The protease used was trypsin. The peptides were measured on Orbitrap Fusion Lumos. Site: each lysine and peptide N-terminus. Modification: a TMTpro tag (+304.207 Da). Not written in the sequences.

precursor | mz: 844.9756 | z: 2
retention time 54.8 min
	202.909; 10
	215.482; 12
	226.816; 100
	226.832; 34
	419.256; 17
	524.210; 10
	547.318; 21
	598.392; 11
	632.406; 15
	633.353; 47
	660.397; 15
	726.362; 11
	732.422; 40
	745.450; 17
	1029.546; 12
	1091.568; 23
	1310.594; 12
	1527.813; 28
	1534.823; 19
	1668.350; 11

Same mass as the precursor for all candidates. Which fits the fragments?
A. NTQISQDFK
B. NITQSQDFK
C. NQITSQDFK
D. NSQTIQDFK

(C)
Matches among the b and y ions: 3 for A, 3 for B, 6 for C and 3 for D.

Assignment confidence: very strong, 98%
Annotation: b1 (419.26) | b2 (547.32) | y2 (598.39) | a3 (632.41) | b3 (660.40) | y6 (1029.55) | b7 (1091.57)